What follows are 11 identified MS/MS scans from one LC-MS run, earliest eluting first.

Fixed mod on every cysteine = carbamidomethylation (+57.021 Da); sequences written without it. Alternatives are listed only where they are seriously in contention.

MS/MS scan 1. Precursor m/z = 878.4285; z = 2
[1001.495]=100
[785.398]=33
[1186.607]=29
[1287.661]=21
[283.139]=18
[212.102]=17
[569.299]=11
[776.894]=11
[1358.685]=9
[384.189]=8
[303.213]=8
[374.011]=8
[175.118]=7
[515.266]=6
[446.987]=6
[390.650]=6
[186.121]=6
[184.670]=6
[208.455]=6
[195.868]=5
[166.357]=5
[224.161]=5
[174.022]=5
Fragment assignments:
* 175.118 = y1
* 186.121 = internal-GK
* 212.102 = internal-PN
* 283.139 = internal-PNA
* 303.213 = y2
* 569.299 = internal-PNATGK
* 776.894 = y14-NH3++
* 785.398 = y14++
* 1001.495 = y8
* 1186.607 = y10
* 1287.661 = y11
* 1358.685 = y12
Top hit: GEPNATGKPQTENEKR
Estimated probability: 90%
Calculated mass: 1754.8547 Da
Error: -7.0 ppm
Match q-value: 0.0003
Stretches of unproven order: G1-E2, P3-N4, G7-K8, P9-E14

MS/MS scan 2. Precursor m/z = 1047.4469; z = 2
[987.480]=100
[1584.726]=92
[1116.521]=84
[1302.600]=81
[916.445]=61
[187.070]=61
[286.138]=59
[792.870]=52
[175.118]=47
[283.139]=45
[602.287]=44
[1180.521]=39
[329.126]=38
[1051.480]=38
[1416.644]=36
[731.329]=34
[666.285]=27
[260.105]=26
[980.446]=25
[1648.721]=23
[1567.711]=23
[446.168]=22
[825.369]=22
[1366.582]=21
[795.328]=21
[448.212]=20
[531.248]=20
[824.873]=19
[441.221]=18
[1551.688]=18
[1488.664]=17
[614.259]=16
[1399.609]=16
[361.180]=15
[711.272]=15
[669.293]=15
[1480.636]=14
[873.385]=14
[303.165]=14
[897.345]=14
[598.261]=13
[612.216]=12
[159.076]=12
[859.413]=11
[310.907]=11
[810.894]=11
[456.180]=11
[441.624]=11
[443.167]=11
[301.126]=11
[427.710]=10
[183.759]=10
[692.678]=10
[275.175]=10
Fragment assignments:
* 159.076 = a2
* 175.118 = y1
* 187.070 = b2
* 283.139 = internal-PAN
* 286.138 = b3
* 329.126 = internal-CPA
* 361.180 = y3
* 443.167 = internal-CPAN
* 446.168 = b4
* 448.212 = y4
* 531.248 = y5-CH4SO
* 598.261 = internal-PANWE
* 602.287 = y6-CH4SO
* 614.259 = b6
* 666.285 = y6
* 669.293 = internal-PANWEA
* 711.272 = b7-NH3
* 731.329 = y7-CH4SO
* 792.870 = y15-CH4SO++
* 795.328 = y7
* 824.873 = y15++
* 825.369 = y15++ M+1
* 897.345 = b8-NH3
* 916.445 = y9-CH4SO
* 980.446 = y9
* 987.480 = y10-CH4SO
* 1051.480 = y10
* 1116.521 = y11-CH4SO
* 1180.521 = y11
* 1302.600 = y12-CH4SO
* 1366.582 = y12
* 1416.644 = y13-CH4SO
* 1480.636 = y13
* 1551.688 = y14
* 1584.726 = y15-CH4SO
* 1648.721 = y15
Top hit: GEVCPANWEAGKEAM[+15.9949]SADR
Estimated probability: 99%
Calculated mass: 2092.8942 Da
Error: -7.2 ppm
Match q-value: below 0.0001
Stretches of unproven order: G1-E2, G11-K12, A14-M15, A17-D18

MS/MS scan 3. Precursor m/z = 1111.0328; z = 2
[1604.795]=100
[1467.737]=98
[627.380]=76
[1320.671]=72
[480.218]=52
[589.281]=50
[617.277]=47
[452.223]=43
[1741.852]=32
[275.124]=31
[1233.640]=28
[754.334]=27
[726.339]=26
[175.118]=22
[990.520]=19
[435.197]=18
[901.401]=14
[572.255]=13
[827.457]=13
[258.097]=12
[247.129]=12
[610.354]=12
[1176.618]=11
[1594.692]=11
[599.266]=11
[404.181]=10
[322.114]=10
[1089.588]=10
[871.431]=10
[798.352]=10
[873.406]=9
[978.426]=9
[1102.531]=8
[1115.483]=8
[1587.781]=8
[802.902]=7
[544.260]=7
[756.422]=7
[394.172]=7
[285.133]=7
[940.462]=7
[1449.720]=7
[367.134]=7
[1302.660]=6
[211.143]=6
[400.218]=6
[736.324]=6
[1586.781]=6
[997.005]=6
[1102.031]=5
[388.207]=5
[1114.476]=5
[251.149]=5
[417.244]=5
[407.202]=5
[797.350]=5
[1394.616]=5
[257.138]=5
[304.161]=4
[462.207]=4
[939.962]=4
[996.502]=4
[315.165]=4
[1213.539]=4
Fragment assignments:
* 175.118 = y1
* 211.143 = internal-PL
* 247.129 = internal-HH-CO
* 251.149 = internal-LH
* 257.138 = internal-HF-CO
* 275.124 = internal-HH
* 285.133 = internal-HF
* 304.161 = y2
* 388.207 = internal-LHH
* 400.218 = y3-NH3
* 417.244 = y3
* 452.223 = a5
* 462.207 = b5-H2O
* 480.218 = b5
* 589.281 = a6
* 599.266 = b6-H2O
* 610.354 = y5-NH3
* 617.277 = b6
* 627.380 = y5
* 726.339 = a7
* 736.324 = b7-H2O
* 754.334 = b7
* 756.422 = y6
* 802.902 = y14++
* 827.457 = y7
* 871.431 = y15++
* 873.406 = a8
* 901.401 = b8
* 939.962 = y16++
* 940.462 = y16++ M+1
* 990.520 = y8
* 996.502 = y17++
* 997.005 = y17++ M+1
* 1089.588 = y9
* 1102.031 = precursor-H2O++
* 1102.531 = precursor-NH3++
* 1114.476 = b11-H2O
* 1176.618 = y10
* 1213.539 = b12-H2O
* 1233.640 = y11
* 1302.660 = y12-H2O
* 1320.671 = y12
* 1394.616 = b13
* 1449.720 = y13-H2O
* 1467.737 = y13
* 1586.781 = y14-H2O
* 1587.781 = y14-NH3
* 1594.692 = b15
* 1604.795 = y14
* 1741.852 = y15
Top hit: GGDLHHHFSGSVYAEPLLER
Estimated probability: 99%
Calculated mass: 2220.0712 Da
Error: -9.1 ppm
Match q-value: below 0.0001
Stretches of unproven order: G1-D3, P16-L17

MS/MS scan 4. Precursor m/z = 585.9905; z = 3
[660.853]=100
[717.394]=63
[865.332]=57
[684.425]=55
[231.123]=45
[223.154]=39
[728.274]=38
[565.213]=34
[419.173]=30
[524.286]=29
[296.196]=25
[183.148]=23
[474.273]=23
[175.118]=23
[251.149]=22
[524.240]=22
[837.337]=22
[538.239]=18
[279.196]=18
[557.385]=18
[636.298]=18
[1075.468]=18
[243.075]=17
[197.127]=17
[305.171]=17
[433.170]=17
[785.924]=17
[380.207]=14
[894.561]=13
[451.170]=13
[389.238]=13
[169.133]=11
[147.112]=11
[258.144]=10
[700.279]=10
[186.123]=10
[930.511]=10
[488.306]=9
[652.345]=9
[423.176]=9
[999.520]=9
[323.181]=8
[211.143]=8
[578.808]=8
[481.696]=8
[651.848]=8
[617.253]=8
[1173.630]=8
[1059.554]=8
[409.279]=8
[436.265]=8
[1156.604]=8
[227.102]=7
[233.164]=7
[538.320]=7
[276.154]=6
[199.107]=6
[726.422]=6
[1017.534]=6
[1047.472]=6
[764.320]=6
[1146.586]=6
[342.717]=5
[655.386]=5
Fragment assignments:
* 175.118 = y1
* 186.123 = b2
* 279.196 = y4++
* 305.171 = b3-H2O
* 323.181 = b3
* 436.265 = b4
* 474.273 = y8++
* 524.286 = y13+++
* 557.385 = y4
* 578.808 = y10-NH3++
* 617.253 = internal-PEGFAD
* 651.848 = y11-H2O++
* 652.345 = y11-NH3++
* 655.386 = y5-NH3
* 660.853 = y11++
* 717.394 = y12++
* 726.422 = y6-NH3
* 785.924 = y13++
* 930.511 = y8-NH3
* 1059.554 = y9-NH3
* 1156.604 = y10-NH3
* 1173.630 = y10
Top hit: GKHIFPEGFADLLRR
Estimated probability: 99%
Calculated mass: 1754.9580 Da
Error: -4.8 ppm
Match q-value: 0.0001
Stretches of unproven order: G1-K2, P6-E7, G8-D11, L12-R14

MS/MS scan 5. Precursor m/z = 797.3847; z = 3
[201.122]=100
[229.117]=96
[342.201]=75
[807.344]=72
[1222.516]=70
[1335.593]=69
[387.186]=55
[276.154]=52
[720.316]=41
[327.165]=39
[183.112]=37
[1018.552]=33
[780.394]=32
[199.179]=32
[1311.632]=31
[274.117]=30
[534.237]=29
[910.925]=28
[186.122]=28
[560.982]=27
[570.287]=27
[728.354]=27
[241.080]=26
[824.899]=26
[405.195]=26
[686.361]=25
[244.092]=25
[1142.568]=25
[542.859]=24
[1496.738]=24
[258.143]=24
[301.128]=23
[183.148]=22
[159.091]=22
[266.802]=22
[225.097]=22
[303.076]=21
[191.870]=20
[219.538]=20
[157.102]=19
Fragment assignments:
* 159.091 = immonium W
* 186.122 = internal-GK
* 201.122 = a2
* 229.117 = b2
* 258.143 = y2-H2O
* 274.117 = internal-SW
* 276.154 = y2
* 301.128 = internal-YH
* 342.201 = b3
* 387.186 = y3-H2O
* 405.195 = y3
* 534.237 = y4
* 720.316 = y5
* 807.344 = y6
* 910.925 = y15++
* 1222.516 = y10
* 1335.593 = y11
Top hit: IDLIDGKYHLSDNVSWEEEK
Estimated probability: 99%
Calculated mass: 2389.1438 Da
Error: -4.8 ppm
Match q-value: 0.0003
Stretches of unproven order: I1-D2, I4-D5, G6-H9, S11-V14, E19-K20

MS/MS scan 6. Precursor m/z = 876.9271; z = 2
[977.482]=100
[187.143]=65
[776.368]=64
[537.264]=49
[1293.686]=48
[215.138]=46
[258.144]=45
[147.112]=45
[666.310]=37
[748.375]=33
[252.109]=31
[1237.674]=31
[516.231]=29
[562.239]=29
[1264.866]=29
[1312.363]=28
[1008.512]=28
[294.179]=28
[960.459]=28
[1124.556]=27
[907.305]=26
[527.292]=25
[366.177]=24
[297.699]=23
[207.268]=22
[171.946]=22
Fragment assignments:
* 147.112 = y1
* 187.143 = a2
* 215.138 = b2
* 252.109 = internal-NH
* 258.144 = y2-H2O
* 537.264 = y4
* 562.239 = internal-YNHF
* 666.310 = y5
* 748.375 = a6
* 776.368 = b6
* 960.459 = y8-NH3
* 977.482 = y8
* 1124.556 = y9
Top hit: TLYNHFPTLENFEK
Estimated probability: 90%
Calculated mass: 1751.8519 Da
Error: -7.0 ppm
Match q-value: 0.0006
Stretches of unproven order: T1-L2, Y3-H5, P7-L9, N11-E13

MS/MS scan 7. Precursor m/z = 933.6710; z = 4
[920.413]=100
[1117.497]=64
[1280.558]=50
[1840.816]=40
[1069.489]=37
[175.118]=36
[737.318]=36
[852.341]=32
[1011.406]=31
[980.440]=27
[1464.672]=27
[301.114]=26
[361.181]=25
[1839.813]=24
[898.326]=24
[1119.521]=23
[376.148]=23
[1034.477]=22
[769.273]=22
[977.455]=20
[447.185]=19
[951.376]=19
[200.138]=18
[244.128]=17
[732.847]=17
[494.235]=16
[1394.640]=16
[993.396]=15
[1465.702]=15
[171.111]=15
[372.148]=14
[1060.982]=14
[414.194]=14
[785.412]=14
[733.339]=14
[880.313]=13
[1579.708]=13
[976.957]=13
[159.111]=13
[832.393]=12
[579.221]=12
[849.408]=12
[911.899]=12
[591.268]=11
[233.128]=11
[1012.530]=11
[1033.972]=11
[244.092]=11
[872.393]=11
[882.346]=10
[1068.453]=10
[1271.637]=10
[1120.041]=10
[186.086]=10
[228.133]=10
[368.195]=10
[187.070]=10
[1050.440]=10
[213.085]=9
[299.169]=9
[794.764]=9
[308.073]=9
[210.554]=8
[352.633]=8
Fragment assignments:
* 171.111 = internal-LG
* 175.118 = y1
* 186.086 = internal-AN
* 187.070 = internal-AD
* 200.138 = internal-NL-CO
* 228.133 = internal-NL
* 244.092 = internal-NE
* 244.128 = internal-KD
* 299.169 = internal-ANL
* 301.114 = internal-GGAD
* 308.073 = internal-CM[+15.9949]
* 376.148 = internal-PYD
* 447.185 = internal-PYDA
* 494.235 = y4
* 732.847 = y12++
* 737.318 = y6
* 852.341 = y7
* 880.313 = b8-H2O
* 898.326 = b8
* 911.899 = y15-NH3++
* 920.413 = y15++
* 976.957 = y16++
* 977.455 = y16++ M+1
* 980.440 = y8
* 993.396 = b9-H2O
* 1011.406 = b9
* 1033.972 = y17++
* 1034.477 = y17++ M+1
* 1060.982 = y18-NH3++
* 1069.489 = y18++
* 1117.497 = y9
* 1280.558 = y10
* 1464.672 = y12
* 1579.708 = y13
* 1839.813 = y15
* 1840.816 = y15 M+1
Top hit: TTTECM[+15.9949]SAILGGADAVANLPYDALYHKDNEFGDR
Estimated probability: 90%
Calculated mass: 3730.6879 Da
Error: -8.8 ppm
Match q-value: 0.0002
Stretches of unproven order: T1-A8, L10-V16, P20-Y21, A23-L24, N29-E30, F31-D33
Apparently also in the isolation window: HNEDGSELSVLNLGPTHPATHGIFQNILLM[+15.9949]DGER, 4+, precursor 932.71. Ions: y3 361.181, b7 769.273, y7 849.408, b10 1068.453

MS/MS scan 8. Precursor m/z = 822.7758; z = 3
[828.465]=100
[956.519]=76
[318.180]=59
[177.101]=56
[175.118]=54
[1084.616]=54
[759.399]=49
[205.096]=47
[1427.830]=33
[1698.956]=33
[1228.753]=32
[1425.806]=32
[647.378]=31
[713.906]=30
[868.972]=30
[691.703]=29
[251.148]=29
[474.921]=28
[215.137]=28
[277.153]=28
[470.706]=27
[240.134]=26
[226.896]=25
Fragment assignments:
* 175.118 = y1
* 177.101 = a2
* 205.096 = b2
* 251.148 = internal-LH
* 277.153 = internal-IY
* 318.180 = b3
* 828.465 = y7
* 956.519 = y8
* 1084.616 = y9
* 1425.806 = y12
Top hit: GFIYFLHYLEVKQNQGLQIR
Estimated probability: 90%
Calculated mass: 2465.3219 Da
Error: -6.6 ppm
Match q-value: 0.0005
Stretches of unproven order: G1-F2, Y4-Y8, L9-V11, N14-I19

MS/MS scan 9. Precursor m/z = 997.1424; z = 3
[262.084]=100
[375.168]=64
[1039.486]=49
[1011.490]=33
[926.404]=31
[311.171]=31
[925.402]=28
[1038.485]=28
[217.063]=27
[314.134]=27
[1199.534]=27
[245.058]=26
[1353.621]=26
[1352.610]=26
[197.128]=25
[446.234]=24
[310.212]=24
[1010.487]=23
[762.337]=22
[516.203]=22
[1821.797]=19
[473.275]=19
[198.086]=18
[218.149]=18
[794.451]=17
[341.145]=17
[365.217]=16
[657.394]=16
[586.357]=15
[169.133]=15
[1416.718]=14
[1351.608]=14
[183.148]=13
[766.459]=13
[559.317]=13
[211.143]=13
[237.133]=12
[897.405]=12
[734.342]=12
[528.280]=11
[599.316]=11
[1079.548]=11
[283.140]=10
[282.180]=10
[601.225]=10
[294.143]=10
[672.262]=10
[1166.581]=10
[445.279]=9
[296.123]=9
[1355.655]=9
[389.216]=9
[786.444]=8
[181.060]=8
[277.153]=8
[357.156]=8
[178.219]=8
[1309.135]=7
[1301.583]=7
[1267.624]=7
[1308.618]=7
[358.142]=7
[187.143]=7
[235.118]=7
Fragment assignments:
* 198.086 = b2-CH4SO
* 218.149 = y2
* 245.058 = b2-NH3
* 262.084 = b2
* 296.123 = internal-TPD-H2O
* 310.212 = internal-LPV
* 311.171 = b3-CH4SO
* 314.134 = internal-TPD
* 341.145 = internal-PDQ
* 357.156 = b3-H2O
* 358.142 = b3-NH3
* 365.217 = y3
* 375.168 = b3
* 473.275 = internal-PVIY
* 528.280 = y4
* 586.357 = internal-PVIYI
* 599.316 = y5
* 601.225 = internal-PDQME
* 657.394 = internal-PVIYIA
* 672.262 = internal-PDQMEA
* 1199.534 = y10
* 1355.655 = y24-H2O++
* 1821.797 = y16
Top hit: M[+15.9949]NLPVIYIAHPFGGYTPDQMEAYFAK
Estimated probability: 90%
Calculated mass: 2988.4190 Da
Error: -4.6 ppm
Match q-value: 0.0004
Stretches of unproven order: M1-N2, P4-H10, P11-T16, P17-E21, A25-K26
Apparently also in the isolation window: REDDFVYLPTDPLASTSYENILGGNAK, 3+, precursor 995.82. Ions: y5 446.234, b4 516.203, y6 559.317, b6 762.337, y8 786.444, b7 925.402, b8 1038.485, b11 1351.608

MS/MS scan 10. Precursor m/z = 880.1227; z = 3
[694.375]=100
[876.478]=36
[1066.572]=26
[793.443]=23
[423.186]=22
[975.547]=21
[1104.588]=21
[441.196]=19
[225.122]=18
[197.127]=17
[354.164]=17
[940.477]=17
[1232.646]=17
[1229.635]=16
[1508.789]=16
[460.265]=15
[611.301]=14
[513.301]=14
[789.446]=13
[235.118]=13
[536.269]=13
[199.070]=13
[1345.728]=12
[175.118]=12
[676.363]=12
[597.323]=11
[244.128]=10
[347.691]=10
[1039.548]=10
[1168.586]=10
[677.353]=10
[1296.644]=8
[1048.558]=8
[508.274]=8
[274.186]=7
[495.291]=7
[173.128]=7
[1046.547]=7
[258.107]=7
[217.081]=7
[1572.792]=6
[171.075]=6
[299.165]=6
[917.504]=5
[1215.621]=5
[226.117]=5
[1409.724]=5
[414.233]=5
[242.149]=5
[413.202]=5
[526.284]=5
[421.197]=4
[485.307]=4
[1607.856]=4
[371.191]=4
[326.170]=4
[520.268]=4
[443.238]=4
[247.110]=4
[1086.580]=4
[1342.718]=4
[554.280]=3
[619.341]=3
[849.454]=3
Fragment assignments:
* 175.118 = y1
* 197.127 = a2
* 199.070 = internal-ES-H2O
* 217.081 = internal-ES
* 225.122 = b2
* 235.118 = internal-PH
* 242.149 = internal-LQ
* 244.128 = internal-DK
* 247.110 = internal-VM[+15.9949]
* 258.107 = internal-QE
* 274.186 = y2
* 299.165 = y4++
* 326.170 = a3
* 347.691 = y5++
* 354.164 = b3
* 371.191 = internal-LQE
* 413.202 = a4
* 414.233 = internal-GLDK
* 421.197 = internal-PHW
* 423.186 = b4-H2O
* 441.196 = b4
* 443.238 = y3-NH3
* 460.265 = y3
* 520.268 = internal-VPHW
* 526.284 = a5
* 536.269 = b5-H2O
* 554.280 = b5
* 597.323 = y4
* 611.301 = b6
* 677.353 = y5-NH3
* 694.375 = y5
* 793.443 = y6
* 876.478 = y7-CH4SO
* 940.477 = y7
* 975.547 = y8-CH4SO
* 1039.548 = y8
* 1048.558 = b10-H2O
* 1066.572 = b10
* 1104.588 = y9-CH4SO
* 1168.586 = y9
* 1229.635 = b11
* 1232.646 = y10-CH4SO
* 1296.644 = y10
* 1342.718 = b12
* 1345.728 = y11-CH4SO
* 1409.724 = y11
* 1508.789 = y12-CH4SO
* 1572.792 = y12
* 1607.856 = y13-CH4SO
Top hit: [-17.0265]-QLESIGLDKVYLQEVM[+15.9949]VPHWVR
Estimated probability: 99%
Calculated mass: 2637.3625 Da
Error: -6.1 ppm
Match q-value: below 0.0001
Stretches of unproven order: Q1-L2, L7-V10

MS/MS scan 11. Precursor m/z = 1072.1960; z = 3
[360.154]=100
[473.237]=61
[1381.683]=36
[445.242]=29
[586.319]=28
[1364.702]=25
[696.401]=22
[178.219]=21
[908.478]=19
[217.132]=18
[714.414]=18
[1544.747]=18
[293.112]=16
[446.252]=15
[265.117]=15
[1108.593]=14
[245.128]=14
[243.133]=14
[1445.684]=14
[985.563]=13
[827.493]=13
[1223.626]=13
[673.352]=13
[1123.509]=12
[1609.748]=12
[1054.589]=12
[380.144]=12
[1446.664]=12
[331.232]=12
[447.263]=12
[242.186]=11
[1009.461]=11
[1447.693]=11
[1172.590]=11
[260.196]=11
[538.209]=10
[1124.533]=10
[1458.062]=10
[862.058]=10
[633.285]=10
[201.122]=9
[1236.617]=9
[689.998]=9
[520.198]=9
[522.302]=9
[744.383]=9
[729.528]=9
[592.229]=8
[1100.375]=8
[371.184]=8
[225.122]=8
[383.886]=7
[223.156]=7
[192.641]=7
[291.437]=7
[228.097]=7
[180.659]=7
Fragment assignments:
* 242.186 = b2
* 260.196 = y2
* 331.232 = y3
* 360.154 = internal-PFD
* 380.144 = internal-SYE
* 473.237 = internal-LPFD
* 586.319 = internal-PFDII
* 673.352 = internal-PFDIIS
* 696.401 = y6
* 714.414 = b6
* 827.493 = b7
* 908.478 = y8-CH4SO
* 985.563 = b9
* 1054.589 = b10-H2O
* 1108.593 = y10-CH4SO
* 1172.590 = y10
* 1223.626 = y11-CH4SO
* 1364.702 = b12
* 1381.683 = y13-CH4SO
* 1445.684 = y13
* 1544.747 = y14-CH4SO
Top hit: KLPFDIISASYELEYGTDSLEM[+15.9949]HIDAIK
Estimated probability: 90%
Calculated mass: 3213.5791 Da
Error: -4.0 ppm
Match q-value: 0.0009
Stretches of unproven order: K1-L2, P3-I6, S8-A9, S10-E12, L13-Y15, G16-D18, S19-M22, H23-D25, I27-K28

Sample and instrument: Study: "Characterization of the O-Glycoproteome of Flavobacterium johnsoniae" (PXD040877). Sample species: Flavobacterium johnsoniae UW101. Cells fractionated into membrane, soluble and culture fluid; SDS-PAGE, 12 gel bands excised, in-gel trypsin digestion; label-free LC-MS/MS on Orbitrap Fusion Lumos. The enzyme used for digestion was trypsin. The instrument was Orbitrap Fusion Lumos.